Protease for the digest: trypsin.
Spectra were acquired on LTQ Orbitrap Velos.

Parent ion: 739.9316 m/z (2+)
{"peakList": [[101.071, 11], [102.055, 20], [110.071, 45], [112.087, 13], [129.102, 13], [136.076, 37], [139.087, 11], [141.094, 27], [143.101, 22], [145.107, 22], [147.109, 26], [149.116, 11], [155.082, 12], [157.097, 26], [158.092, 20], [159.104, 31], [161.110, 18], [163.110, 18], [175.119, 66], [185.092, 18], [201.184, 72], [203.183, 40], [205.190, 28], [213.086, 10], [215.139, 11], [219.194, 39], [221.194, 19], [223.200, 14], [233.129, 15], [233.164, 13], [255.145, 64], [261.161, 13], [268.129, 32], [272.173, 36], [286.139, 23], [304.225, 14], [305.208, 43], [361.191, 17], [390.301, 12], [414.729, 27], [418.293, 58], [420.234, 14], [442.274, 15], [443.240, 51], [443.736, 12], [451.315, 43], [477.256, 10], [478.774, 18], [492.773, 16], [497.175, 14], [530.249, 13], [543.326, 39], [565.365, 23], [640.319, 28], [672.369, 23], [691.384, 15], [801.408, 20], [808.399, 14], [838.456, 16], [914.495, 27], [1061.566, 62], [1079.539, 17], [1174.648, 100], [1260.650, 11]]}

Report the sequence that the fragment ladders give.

Precursor neutral mass is 1477.849 Da (m/z 739.9316, charge state 2+).

Stepping through the y ions from the C-terminus, beginning from water plus a proton (19.018):
y1 175.119: +156.101 = R
y2 272.173: +97.054 = P
y4 442.274: +170.101 = a mass that would fit A + V, or G + L/I
y5 543.326: +101.052 = T
y6 672.369: +129.043 = E
y7 801.408: +129.039 = E
y8 914.495: +113.087 = L/I
y9 1061.566: +147.071 = F
Beyond the last y ion, up to the whole peptide (MH+): 417.29 = L/I with the terminal +304.21

b series | from N-terminus | start H+ (1.007):
b1 418.293: +417.286 = L/I with the terminal +304.21
b2 565.365: +147.072 = F

Together the steps give (+304.21)-LFLEET<gap 170.101>PR, with each open stretch written as its mass. I and L are not distinguished.

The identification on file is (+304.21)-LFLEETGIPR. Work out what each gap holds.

GI weighs 170.106, for the gap of 170.101.
The peptide's calculated mass is 1477.845 Da.

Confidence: confident
What each peak is: 102.06 = immonium E | 112.09 = immonium R-NH3 | 158.09 = y1-NH3 | 175.12 = y1 | 255.15 = y2-NH3 | 272.17 = y2 | 390.30 = a1 | 418.29 = b1 | 442.27 = y4 | 543.33 = y5 | 565.37 = b2 | 672.37 = y6 | 801.41 = y7 | 914.50 = y8 | 1061.57 = y9